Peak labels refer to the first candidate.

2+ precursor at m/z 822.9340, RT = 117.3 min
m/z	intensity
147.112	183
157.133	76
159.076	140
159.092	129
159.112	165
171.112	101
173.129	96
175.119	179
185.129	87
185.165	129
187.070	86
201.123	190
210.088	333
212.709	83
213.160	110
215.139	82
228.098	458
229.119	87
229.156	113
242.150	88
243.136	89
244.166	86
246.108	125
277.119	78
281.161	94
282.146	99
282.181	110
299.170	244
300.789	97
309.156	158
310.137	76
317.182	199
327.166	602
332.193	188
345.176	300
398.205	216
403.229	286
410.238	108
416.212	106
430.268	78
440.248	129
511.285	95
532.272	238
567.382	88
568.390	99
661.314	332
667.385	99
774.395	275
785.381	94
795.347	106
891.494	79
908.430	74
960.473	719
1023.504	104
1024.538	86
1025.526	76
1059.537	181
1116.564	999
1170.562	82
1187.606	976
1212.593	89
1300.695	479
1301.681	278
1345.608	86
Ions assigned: 147.112: y1 +K, 332.193: y3 +GQ, 403.229: y4 +A, 532.272: y5 +E, 661.314: y6 +E, 774.395: y7 +L, 960.473: y8 +W, 1059.537: y9 +V, 1116.564: y10 +G, 1187.606: y11 +A, 1300.695: y12 +I, 159.076: b2 +GT, 246.108: b3 +S, 345.176: b4 +V, 228.098: b3-H2O, 327.166: b4-H2O, 440.248: b5-H2O, 511.285: b6-H2O, 317.182: a4, 157.133: int(IA-CO), 185.129: int(IA), 185.165: int(VI-CO), 213.160: int(VI), 215.139: int(LE-CO), 242.150: int(IAG), 243.136: int(LE), 159.092: imm W
Proposed peptide: GTSVIAGVWLEEAGQK
Match probability: 0.99
Modifications: none
Elemental formula: C73H117N19O24
Matched intensity: 63%
Bond coverage: 13 of 15

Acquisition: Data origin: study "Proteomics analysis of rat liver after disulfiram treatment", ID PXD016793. organism=Rattus norvegicus. Experimental condition: strain: Sprague-Dawley; material: liver; treatment: none (standard diet alone); dose: 0 mg/kg body weight; medium: standard diet; time: 12 weeks. Digest: trypsin. Instrument: Q Exactive (fragmentation by HCD).